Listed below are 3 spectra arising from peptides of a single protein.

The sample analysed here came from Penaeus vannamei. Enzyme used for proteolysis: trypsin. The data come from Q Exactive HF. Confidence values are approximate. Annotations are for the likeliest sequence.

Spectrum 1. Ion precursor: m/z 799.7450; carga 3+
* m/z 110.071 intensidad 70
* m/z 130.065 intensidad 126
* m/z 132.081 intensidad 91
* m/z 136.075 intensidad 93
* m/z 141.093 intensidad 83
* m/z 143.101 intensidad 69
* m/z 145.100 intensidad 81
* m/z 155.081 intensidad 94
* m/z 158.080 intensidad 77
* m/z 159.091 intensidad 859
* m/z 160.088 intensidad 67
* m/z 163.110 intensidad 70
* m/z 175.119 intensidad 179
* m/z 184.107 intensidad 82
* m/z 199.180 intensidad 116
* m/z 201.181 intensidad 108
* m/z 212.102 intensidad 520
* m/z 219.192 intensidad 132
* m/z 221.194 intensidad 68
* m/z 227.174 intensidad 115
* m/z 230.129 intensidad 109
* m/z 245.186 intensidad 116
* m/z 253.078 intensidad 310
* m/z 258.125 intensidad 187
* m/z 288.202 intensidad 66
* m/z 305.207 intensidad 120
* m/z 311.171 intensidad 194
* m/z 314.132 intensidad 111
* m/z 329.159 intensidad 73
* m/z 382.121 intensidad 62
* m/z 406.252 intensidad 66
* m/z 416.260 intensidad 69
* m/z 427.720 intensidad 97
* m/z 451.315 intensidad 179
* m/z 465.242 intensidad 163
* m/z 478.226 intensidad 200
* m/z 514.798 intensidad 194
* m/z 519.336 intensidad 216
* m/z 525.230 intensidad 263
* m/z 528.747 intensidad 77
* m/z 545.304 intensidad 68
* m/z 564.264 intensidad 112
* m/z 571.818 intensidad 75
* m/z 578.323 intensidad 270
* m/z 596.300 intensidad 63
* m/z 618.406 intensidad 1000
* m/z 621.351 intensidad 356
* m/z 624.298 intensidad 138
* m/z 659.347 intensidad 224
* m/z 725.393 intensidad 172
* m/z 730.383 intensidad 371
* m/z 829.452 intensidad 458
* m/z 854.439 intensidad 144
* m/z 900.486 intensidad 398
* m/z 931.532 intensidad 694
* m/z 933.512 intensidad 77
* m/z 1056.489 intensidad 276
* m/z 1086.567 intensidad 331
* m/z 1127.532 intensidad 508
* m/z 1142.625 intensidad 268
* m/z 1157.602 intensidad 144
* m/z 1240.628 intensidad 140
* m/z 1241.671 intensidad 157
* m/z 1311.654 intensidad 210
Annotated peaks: y1 +R 175.119 | y2 +L 288.202 | y3 +Q 416.260 | y4 +E 545.304 | y5 +N 659.347 | y6 +A 730.383 | y7 +V 829.452 | y8 +A 900.486 | y9 +W 1086.567 | y10 +A 1157.602 | b1 +[iTRAQ8plex]-C[Carbamidomethyl] 465.242 | b2 +I 578.323 | b3 +F 725.393 | b4 +E 854.439 | b6 +SN[Deamidated] 1056.489 | b7 +A 1127.532 | b8 +I 1240.628 | b9 +A 1311.654 | int AWA 329.159 | imm W 159.091
Sequence: [iTRAQ8plex]-C[Carbamidomethyl]IFESN[Deamidated]AIAWAVANEQLR
How sure: 98%
Lower-ranked matches: none in contention

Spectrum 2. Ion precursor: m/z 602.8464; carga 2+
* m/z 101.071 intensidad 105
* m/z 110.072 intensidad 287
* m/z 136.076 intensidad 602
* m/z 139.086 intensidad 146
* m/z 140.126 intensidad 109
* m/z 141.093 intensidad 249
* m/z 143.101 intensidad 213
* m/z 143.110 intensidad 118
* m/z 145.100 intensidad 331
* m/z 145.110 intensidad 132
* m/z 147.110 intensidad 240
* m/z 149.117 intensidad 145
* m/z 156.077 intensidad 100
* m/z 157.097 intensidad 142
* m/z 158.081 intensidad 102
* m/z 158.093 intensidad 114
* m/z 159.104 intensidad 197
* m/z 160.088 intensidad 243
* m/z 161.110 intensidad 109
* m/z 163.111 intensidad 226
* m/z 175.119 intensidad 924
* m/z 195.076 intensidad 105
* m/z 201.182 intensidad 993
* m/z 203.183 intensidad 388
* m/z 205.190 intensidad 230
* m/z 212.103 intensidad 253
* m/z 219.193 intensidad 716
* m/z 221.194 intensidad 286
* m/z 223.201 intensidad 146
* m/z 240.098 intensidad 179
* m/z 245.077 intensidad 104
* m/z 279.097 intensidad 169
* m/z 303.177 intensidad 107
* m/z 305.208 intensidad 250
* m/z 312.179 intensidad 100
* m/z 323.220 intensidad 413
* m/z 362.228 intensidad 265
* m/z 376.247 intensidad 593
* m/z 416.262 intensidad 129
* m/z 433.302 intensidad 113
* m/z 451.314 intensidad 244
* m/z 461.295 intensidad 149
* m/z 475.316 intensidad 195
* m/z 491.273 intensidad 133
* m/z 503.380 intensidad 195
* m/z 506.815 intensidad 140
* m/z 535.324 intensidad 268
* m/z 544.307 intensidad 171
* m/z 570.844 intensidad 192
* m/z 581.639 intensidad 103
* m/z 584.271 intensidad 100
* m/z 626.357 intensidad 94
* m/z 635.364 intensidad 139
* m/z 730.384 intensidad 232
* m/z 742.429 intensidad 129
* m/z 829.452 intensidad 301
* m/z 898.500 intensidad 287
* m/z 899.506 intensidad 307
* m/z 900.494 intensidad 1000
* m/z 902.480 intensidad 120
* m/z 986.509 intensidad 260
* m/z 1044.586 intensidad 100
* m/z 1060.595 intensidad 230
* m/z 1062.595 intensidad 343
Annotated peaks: y1 +R 175.119 | y3 +QL 416.262 | y6 +ANE 730.384 | y7 +V 829.452 | b1 +[iTRAQ8plex]-A 376.247 | b2 +V 475.316 | y1-NH3 158.093 | imm Q 101.071
Sequence: [iTRAQ8plex]-AVANEQLR
How sure: 95%
Lower-ranked matches: none in contention

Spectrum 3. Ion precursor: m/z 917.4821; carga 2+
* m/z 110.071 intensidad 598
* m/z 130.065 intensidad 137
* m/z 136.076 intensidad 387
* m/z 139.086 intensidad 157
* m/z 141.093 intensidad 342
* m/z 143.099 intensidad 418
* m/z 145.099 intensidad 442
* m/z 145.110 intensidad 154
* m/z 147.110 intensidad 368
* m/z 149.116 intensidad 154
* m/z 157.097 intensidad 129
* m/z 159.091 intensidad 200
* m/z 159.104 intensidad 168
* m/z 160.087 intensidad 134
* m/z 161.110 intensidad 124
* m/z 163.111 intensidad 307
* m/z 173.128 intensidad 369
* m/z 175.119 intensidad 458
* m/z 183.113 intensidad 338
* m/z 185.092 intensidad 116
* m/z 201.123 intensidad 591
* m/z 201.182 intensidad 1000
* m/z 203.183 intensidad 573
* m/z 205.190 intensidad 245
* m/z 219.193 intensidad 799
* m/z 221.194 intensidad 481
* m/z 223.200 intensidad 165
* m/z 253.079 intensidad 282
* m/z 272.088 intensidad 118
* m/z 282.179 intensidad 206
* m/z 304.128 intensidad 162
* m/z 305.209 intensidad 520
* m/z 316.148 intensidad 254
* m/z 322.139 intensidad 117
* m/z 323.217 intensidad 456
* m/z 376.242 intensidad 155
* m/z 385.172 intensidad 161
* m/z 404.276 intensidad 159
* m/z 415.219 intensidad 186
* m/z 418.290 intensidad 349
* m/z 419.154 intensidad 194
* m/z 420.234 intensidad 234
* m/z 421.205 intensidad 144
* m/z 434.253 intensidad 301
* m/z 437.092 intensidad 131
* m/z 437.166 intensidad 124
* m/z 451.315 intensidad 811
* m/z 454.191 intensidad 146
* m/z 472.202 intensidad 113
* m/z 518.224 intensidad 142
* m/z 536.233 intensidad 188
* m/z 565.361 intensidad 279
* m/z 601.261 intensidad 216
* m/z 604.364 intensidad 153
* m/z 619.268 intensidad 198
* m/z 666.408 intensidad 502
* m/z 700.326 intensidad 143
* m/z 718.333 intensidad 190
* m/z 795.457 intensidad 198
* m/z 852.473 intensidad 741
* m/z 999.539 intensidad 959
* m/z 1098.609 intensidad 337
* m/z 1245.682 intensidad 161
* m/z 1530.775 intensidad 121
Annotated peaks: y1 +K[iTRAQ8plex] 451.315 | y2 +N 565.361 | y3 +T 666.408 | y4 +E 795.457 | y5 +G 852.473 | y6 +F 999.539 | y7 +V 1098.609 | y8 +F 1245.682 | b2 +VT 201.123 | b4 +VD 415.219 | b2-H2O 183.113 | b3-H2O 282.179 | b7-H2O 718.333 | a2 173.128 | int SSF-H2O 304.128 | int TVD 316.148 | int SSF 322.139 | int SSFV 421.205 | int DSSF 437.166
Sequence: VTVDSSFVFGETNK[iTRAQ8plex]
How sure: 99%
Lower-ranked matches: none in contention

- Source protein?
  Elongation factor 1-gamma (C7M84_022687, A0A3R7NDA8).

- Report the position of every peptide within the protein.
  VTVDSSFVFGETNK (28-41), CIFESNAIAWAVANEQLR (64-81), AVANEQLR (74-81).

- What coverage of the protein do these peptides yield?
  32 of the 423 residues, or 8%.